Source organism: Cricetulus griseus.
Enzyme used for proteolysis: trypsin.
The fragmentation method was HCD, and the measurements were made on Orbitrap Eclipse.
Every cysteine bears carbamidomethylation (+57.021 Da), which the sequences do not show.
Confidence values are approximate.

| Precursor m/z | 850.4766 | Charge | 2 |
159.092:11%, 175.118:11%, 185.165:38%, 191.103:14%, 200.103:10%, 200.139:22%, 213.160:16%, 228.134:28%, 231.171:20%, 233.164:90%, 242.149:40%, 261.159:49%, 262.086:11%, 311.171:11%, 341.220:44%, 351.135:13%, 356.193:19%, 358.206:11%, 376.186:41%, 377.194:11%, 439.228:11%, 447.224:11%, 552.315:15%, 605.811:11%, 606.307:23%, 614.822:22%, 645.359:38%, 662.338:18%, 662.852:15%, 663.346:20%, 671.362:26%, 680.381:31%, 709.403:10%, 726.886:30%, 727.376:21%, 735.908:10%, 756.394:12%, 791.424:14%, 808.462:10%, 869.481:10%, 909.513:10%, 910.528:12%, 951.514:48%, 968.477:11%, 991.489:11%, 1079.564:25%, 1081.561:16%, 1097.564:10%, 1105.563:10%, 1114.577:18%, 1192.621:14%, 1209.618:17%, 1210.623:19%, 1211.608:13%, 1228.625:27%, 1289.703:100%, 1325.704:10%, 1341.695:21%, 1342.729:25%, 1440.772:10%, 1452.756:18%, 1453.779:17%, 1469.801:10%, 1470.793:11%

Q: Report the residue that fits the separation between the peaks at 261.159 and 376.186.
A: The observed gap, 115.027, agrees with the residue mass of aspartate (D), 115.027.

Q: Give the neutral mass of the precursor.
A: 1698.939 Da [(m/z − 1.00728) × 2].

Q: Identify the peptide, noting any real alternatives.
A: IFDANTKPNLNLQVL (0.90)

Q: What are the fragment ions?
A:
mz,ion
213.16,y2-H2O
231.17,y2
233.16,a2
261.16,b2
341.22,y3-H2O
356.19,internal NLQ
376.19,b3
439.23,internal PNLN
447.22,b4
552.32,internal PNLNL
605.81,b11-H2O^2
606.31,b11-NH3^2
614.82,b11^2
662.85,b12-NH3^2
671.36,b12^2
726.89,b13-NH3^2
910.53,y8
1097.56,b10-NH3
1114.58,b10
1210.62,b11-H2O
1211.61,b11-NH3
1228.63,b11
1341.70,b12
1452.76,b13-NH3
1469.80,b13
1470.79,b13+i